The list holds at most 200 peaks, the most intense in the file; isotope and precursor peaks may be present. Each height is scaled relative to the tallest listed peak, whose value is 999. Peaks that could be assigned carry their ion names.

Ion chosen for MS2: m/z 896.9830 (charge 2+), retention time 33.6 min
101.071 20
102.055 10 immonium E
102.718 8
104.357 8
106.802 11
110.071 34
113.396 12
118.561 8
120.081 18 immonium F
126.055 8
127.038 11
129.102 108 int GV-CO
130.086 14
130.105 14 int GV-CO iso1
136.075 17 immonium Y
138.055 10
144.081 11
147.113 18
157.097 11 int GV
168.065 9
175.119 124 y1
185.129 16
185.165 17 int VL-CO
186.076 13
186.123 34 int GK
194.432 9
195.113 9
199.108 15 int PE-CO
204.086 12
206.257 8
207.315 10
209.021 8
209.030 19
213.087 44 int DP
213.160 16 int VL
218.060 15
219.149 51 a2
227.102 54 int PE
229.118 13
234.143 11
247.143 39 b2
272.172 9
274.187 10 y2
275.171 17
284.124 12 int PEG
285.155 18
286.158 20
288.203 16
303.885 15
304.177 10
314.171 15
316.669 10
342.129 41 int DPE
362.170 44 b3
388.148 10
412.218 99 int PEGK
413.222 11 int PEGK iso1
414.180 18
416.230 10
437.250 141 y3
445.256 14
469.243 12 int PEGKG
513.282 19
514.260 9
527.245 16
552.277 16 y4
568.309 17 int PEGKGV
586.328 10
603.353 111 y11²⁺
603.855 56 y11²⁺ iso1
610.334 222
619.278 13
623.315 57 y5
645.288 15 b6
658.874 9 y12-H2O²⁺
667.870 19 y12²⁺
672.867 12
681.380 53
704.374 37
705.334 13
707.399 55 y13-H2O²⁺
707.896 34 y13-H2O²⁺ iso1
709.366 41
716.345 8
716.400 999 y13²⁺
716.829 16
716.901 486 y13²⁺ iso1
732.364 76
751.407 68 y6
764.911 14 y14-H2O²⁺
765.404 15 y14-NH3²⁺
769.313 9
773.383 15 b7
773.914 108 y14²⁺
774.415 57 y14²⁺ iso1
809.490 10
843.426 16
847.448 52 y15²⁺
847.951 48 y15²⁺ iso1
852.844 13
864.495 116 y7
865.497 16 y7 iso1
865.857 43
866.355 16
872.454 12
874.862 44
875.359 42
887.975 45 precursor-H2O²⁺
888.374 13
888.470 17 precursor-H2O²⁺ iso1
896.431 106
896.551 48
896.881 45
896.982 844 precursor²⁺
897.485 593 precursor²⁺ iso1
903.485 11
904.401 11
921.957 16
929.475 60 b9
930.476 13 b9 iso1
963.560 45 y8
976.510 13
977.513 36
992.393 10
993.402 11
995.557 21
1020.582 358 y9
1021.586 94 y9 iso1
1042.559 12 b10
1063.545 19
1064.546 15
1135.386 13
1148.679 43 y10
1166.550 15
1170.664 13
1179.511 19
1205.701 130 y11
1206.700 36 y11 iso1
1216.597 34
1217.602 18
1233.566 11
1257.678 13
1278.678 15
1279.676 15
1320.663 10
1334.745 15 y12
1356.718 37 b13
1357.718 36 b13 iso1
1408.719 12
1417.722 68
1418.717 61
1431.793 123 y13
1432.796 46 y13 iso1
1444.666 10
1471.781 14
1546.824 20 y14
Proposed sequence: VFDPEGKGVLKADYVR
Confidence in the match: near certain, 99%
Next best: nothing close
PTMs: none
Molecular formula: C82H129N21O24
Theoretical neutral mass: 1791.9519 Da
Error: -0.3 ppm
Share of listed intensity explained: 75%
Bonds covered: 15 of 15
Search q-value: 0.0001
Measured neutral mass: 1791.951 Da

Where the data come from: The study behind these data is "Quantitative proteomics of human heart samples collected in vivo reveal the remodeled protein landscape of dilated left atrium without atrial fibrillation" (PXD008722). The sample was prepared from Homo sapiens. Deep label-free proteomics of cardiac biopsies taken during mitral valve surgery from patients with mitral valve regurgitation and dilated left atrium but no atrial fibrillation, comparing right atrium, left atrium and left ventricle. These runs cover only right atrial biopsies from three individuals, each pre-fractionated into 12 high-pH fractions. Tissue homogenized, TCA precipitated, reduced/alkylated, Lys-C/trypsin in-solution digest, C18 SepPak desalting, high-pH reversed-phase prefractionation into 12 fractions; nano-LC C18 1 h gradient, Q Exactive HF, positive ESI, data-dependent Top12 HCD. Conditions of this sample: material: right atrium biopsy; clinical group: mitral valve regurgitation; fraction: 10. The enzyme used for digestion was trypsin. Fragmentation mode: HCD.